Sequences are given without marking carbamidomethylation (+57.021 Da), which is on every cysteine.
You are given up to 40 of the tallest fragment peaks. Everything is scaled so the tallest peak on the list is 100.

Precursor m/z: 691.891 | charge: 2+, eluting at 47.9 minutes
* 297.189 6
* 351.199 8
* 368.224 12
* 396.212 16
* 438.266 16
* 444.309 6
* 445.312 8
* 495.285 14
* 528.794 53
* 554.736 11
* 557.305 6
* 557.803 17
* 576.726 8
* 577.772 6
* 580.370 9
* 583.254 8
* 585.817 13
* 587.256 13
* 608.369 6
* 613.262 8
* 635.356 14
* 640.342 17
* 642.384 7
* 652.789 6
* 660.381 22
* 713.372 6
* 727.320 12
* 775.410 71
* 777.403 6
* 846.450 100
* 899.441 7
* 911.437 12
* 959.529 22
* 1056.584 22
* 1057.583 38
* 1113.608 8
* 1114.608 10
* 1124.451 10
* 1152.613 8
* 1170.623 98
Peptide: LVGGPLADTDIALK
Match confidence: near certain
Modified residues: none
Molecular formula: C62H107N15O20
Theoretical neutral mass: 1381.7817 Da
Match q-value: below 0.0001
Measured neutral mass: 1381.767 Da
Order taken from the database: T9-D10, I11-K14
Fragment assignments:
444.309,y4
660.381,y6
775.410,y7
846.450,y8
959.529,y9
1056.584,y10
528.794,y10 2+
1113.608,y11
557.305,y11 2+
1170.623,y12
585.817,y12 2+
635.356,y13 2+
608.369,b7
1152.613,y12-H2O
1114.608,y11 isotope

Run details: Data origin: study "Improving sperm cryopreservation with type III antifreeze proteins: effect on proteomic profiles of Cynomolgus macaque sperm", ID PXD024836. Enzyme used for proteolysis: trypsin. Acquired on timsTOF Pro.